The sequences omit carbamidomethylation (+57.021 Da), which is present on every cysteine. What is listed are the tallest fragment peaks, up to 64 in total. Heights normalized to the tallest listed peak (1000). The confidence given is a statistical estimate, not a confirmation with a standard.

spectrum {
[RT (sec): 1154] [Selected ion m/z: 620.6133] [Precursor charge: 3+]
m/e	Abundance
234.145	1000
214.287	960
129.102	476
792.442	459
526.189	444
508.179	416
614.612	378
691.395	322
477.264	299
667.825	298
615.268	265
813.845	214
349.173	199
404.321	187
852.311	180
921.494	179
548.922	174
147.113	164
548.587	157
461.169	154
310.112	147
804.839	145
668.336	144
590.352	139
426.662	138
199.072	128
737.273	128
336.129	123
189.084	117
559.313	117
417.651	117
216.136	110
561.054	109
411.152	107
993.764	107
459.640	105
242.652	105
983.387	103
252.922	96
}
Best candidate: ESHGDPNDSETTLKDSK, near certain
Modified residues: none | Chemical formula: C74H118N22O34 | Calculated mass: 1858.8181 Da | Mass error: -0.0 ppm | Explained intensity: 74% | Bonds covered: 12 of 16 | From protein: Synaptonemal complex protein ZIP1 (ZIP1, P31111) | Neutral mass: 1858.818 Da
Labelled peaks:
| m/z | ion |
|---|---|
| 129.102 | y1-H2O |
| 147.113 | y1 |
| 189.084 | a2 |
| 199.072 | b2-H2O |
| 216.136 | y2-H2O |
| 234.145 | y2 |
| 310.112 | internal-HGD |
| 336.129 | b3-H2O |
| 349.173 | y3 |
| 417.651 | b8-H2O^2+ |
| 426.662 | b8^2+ |
| 461.169 | b9-H2O^2+ |
| 477.264 | y4 |
| 508.179 | b5-H2O |
| 526.189 | b5 |
| 548.587 | y15^3+ |
| 548.922 | y15^3+ iso1 |
| 590.352 | y5 |
| 614.612 | parent-H2O^3+ |
| 667.825 | y12^2+ |
| 691.395 | y6 |
| 737.273 | b7 |
| 792.442 | y7 |
| 804.839 | b15-H2O^2+ |
| 813.845 | b15^2+ |
| 852.311 | b8 |
| 921.494 | y8 |

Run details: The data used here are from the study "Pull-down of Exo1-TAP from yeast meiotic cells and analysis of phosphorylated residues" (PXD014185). Species sampled: Saccharomyces cerevisiae. The sample: strain: VBD2070; material: meiotic cells; genotype: ndt80 deletion, Exo1-TAP, inducible CDC5; treatment: CDC5 induction; time: 8 h 15 min in meiosis (1 h 15 min after CDC5 induction); medium: sporulation medium; extract: Exo1-TAP pull-down, excised gel band. The protease here was trypsin. Mass spectrometer: Q Exactive HF-X. Fragmentation method: HCD.